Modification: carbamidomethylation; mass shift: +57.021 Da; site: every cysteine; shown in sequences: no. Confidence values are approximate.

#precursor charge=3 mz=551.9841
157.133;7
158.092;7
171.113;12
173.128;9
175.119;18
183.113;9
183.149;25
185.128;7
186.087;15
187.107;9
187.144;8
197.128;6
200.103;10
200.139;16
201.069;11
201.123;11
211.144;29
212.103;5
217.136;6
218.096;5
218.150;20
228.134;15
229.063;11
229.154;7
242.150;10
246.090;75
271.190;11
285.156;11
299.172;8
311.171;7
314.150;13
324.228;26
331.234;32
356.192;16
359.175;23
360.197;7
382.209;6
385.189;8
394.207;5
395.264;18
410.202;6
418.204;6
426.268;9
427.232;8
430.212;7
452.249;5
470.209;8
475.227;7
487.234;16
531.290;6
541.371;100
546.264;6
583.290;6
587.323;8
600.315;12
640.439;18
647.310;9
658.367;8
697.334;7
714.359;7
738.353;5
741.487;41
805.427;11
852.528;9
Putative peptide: MNIAGLNAQTVPILAK
How sure: 0.99
Mods: none | Chemical formula: C73H128N20O21S | Error: +1.3 ppm | Matched intensity: 76% | Backbone bonds with an ion: 11 of 15 | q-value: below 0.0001 | Stretches of unproven order: M1-N2, A8-Q9, P12-I13, A15-K16
Matched peaks: [(541.371, "y5"), (246.090, "b2"), (741.487, "y7"), (331.234, "y3"), (211.144, "PI internal"), (324.228, "PIL internal"), (183.149, "PI-CO internal"), (359.175, "b3"), (218.150, "y2"), (640.439, "y6"), (395.264, "PILA internal"), (356.192, "NIAG internal"), (200.139, "y2-H2O"), (487.234, "b5"), (228.134, "NI internal"), (186.087, "NA internal"), (600.315, "b6"), (171.113, "GL internal"), (201.123, "y2-NH3"), (271.190, "y5^2"), (285.156, "GLN internal"), (229.063, "b2-NH3"), (242.150, "IAG internal"), (200.103, "AQ internal"), (426.268, "y8-H2O^2"), (299.172, "NIA internal"), (470.209, "b5-NH3"), (427.232, "LNAQ internal"), (157.133, "IA-CO internal"), (158.092, "NA-CO internal"), (697.334, "b7-NH3"), (185.128, "IA internal"), (714.359, "b7"), (430.212, "b4"), (583.290, "b6-NH3"), (197.128, "VP internal"), (218.096, "a2")]

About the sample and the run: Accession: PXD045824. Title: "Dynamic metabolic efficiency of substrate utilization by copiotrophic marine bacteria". Species listed for the study: Alteromonas macleodii and Ruegeria pomeroyi DSS-3. Sample details: strain: DSS-3; material: cells; medium: acetate. Digest: trypsin. MS used: Orbitrap Fusion.